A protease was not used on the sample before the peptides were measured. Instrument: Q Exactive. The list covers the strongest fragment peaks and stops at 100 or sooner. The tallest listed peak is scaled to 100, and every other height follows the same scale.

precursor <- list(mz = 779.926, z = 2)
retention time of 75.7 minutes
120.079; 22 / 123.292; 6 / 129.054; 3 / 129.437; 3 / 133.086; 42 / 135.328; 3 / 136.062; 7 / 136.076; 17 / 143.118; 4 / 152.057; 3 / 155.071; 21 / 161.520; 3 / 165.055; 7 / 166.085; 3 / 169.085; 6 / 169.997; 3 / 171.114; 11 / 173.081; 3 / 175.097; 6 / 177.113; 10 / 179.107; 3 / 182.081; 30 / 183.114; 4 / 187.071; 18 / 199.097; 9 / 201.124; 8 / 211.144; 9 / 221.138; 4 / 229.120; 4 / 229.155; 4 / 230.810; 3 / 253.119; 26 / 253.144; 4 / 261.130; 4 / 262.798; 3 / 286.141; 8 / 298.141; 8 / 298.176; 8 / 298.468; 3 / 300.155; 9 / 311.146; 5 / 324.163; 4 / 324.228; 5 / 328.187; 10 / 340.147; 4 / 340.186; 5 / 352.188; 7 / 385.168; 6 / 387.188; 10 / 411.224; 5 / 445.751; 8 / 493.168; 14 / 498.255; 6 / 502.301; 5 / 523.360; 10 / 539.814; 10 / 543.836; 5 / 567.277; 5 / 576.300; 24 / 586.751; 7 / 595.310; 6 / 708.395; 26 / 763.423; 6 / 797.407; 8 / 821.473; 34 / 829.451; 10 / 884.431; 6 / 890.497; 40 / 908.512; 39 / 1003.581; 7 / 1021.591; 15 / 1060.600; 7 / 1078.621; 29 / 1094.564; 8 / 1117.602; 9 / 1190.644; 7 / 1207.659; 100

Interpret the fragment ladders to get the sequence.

At charge 2+, a precursor m/z of 779.926 gives a neutral mass of 1557.837 Da.

y series, read from the C-terminus, starting from water plus a proton (19.018):
y1 182.081: +163.063 = Y
y2 253.119: +71.038 = A
y3 352.188: +99.069 = V
From the final y ion to the whole peptide (MH+): 1206.66 = a gap (residues unknown)

b series (read from the N-terminus; start 1.007, a proton):
b2 211.144: +210.137 = maybe L/I + P; order not shown
b3 324.228: +113.084 = L/I
b 708.395: +384.167 = a gap (residues unknown)
b 821.473: +113.078 = L/I
b 908.512: +87.039 = S
b 1021.591: +113.079 = L/I
b 1078.621: +57.030 = G
b 1207.659: +129.038 = E
Gap between the last b ion and the whole peptide (MH+, less water): 333.18 = a gap (residues unknown)

Putting the steps together: {210.137}L{384.167}LSLGEVAY. This is not a full sequence. I and L are not distinguished.

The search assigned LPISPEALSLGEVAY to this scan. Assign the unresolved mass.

LP accounts for the 210.137 gap (calc. 210.137).
SPEA accounts for the 384.167 gap (calc. 384.164).
Total: 1557.829 Da calculated, 1557.837 Da from the precursor.

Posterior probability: 0.99
Identified fragments: 136.076 is Imm-Y, 143.118 is int LG-CO, 171.114 is int LG, 182.081 is y1, 183.114 is int IS-H2O, 187.071 is int GE, 201.124 is int IS, 211.144 is b2, 229.120 is int EV, 253.119 is y2, 286.141 is int GEV, 298.141 is int PEA, 298.176 is int PIS, 300.155 is int LGE, 324.228 is b3, 352.188 is y3, 387.188 is int SLGE, 411.224 is int PEAL, 498.255 is int PEALS, 595.310 is int PISPEA, 708.395 is b7, 821.473 is b8, 890.497 is b9-H2O, 908.512 is b9, 1003.581 is b10-H2O, 1021.591 is b10, 1060.600 is b11-H2O, 1078.621 is b11, 1207.659 is b12